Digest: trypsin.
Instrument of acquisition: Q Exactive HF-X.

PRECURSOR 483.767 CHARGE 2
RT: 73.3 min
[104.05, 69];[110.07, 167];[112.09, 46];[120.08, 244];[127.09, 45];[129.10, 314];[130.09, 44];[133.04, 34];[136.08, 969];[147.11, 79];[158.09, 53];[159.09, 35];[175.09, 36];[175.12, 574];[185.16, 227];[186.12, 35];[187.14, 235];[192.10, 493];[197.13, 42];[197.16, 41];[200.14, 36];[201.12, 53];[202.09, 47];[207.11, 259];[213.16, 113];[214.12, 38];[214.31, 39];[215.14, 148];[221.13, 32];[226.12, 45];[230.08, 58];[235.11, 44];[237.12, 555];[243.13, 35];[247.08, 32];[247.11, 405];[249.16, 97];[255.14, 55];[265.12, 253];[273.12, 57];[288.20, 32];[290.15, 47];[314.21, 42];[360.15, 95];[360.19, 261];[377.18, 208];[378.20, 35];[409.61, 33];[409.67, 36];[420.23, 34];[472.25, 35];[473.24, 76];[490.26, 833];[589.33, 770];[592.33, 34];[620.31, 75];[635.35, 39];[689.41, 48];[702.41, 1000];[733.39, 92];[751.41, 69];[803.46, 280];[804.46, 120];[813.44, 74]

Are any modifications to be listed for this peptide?
None.

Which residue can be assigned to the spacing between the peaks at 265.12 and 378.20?
The match is leucine or isoleucine (L/I): gap 113.08, residue mass 113.08.

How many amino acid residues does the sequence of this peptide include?
Number of residues: 8.

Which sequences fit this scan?
YTLVISDR (0.99)

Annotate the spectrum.
112.09 [imm R-NH3], 136.08 [imm Y], 158.09 [y1-NH3], 175.12 [y1], 185.16 [LV-CO internal], 187.14 [TL-CO internal], 197.13 [TL-H2O internal], 201.12 [IS internal], 213.16 [LV internal], 215.14 [TL internal], 237.12 [a2], 247.11 [b2-H2O], 265.12 [b2], 273.12 [y2-NH3], 290.15 [y2], 314.21 [TLV internal], 360.15 [y3-NH3], 360.19 [b3-H2O], 377.18 [y3], 378.20 [b3], 472.25 [y4-H2O], 473.24 [y4-NH3], 490.26 [y4], 589.33 [y5], 702.41 [y6], 803.46 [y7]